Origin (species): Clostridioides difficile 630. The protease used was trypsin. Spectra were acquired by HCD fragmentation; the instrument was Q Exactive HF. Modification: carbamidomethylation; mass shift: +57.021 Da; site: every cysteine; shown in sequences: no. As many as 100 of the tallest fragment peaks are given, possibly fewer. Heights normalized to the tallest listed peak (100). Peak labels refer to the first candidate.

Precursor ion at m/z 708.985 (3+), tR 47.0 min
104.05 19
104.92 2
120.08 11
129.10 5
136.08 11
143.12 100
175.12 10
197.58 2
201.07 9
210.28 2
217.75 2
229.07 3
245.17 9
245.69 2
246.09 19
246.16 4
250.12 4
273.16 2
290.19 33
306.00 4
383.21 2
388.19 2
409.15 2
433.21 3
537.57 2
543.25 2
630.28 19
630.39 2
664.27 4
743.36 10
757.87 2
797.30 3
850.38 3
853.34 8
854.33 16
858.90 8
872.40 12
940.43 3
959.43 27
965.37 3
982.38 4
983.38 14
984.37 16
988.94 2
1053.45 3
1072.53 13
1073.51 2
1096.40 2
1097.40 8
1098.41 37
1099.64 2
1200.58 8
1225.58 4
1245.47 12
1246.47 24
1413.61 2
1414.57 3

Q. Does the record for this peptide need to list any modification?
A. Negative.

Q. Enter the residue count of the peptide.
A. Residues: 18.

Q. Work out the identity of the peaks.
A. immonium M = 104.05, immonium Y = 136.08, y1+ = 175.12, b2-NH3+ = 229.07, b2+ = 246.09, y2+ = 246.16, y3+ = 383.21, b3+ = 409.15, y4+ = 543.25, y5+ = 630.28, y6+ = 743.36, y13++ = 757.87, y15-NH3++ = 850.38, y15++ = 858.90, y7+ = 872.40, y16++ = 940.43, y8+ = 959.43, y17-NH3++ = 988.94, b9+ = 1053.45, y9+ = 1072.53, y10+ = 1200.58

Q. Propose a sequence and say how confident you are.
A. MNYSDADKQISELSCHAR [99%]

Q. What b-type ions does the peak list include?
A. b2, b3 and b9.